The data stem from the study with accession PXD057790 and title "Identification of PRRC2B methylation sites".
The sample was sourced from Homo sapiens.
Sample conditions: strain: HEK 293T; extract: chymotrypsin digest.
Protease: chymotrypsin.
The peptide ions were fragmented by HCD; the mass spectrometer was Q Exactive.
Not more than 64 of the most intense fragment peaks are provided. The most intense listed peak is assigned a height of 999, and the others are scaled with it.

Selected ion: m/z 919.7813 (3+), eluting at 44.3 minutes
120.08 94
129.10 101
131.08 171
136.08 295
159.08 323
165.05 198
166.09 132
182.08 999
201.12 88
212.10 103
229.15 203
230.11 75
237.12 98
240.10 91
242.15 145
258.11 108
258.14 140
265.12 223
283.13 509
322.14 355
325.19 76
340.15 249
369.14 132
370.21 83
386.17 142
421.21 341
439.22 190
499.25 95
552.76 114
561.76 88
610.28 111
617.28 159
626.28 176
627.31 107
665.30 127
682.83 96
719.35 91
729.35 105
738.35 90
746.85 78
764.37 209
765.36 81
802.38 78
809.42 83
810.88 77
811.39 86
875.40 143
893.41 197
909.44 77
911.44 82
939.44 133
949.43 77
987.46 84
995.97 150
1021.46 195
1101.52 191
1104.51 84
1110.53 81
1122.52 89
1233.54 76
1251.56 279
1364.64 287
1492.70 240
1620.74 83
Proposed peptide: SSQPHQVEQTELQQEQLQTVVGTY
Assignment confidence: 0.99
Not ruled out: nothing close
Theoretical neutral mass: 2756.3253 Da; Precursor error: -1.2 ppm; Explained intensity: 82%; Cleavages seen: 17 of 23; Precursor neutral mass: 2756.322 Da
Ions assigned: 131.08: internal GT-CO, 136.08: immonium Y, 159.08: internal GT, 182.08: y1, 201.12: internal TV, 212.10: internal QT-H2O, 230.11: internal QT, 240.10: internal EQ-H2O, 242.15: internal LQ, 258.11: internal EQ, 258.14: internal VGT, 265.12: y2-H2O, 283.13: y2, 322.14: y3-H2O, 340.15: y3, 370.21: internal LQQ, 386.17: internal QQE, 421.21: y4-H2O, 439.22: y4, 499.25: internal ELQQ, 552.76: b10-H2O(2+), 561.76: b10(2+), 617.28: b11-H2O(2+), 626.28: b11(2+), 665.30: b6, 682.83: b12(2+), 719.35: internal PHQVEQ, 738.35: b13-NH3(2+), 746.85: b13(2+), 764.37: b7, 802.38: b14-NH3(2+), 810.88: b14(2+), 811.39: b14(2+) M+1, 875.40: b15(2+), 893.41: b8, 939.44: b16(2+), 987.46: b17-NH3(2+), 995.97: b17(2+), 1021.46: b9, 1101.52: b19-H2O(2+), 1104.51: b10-H2O, 1110.53: b19(2+), 1122.52: b10, 1233.54: b11-H2O, 1251.56: b11, 1364.64: b12, 1492.70: b13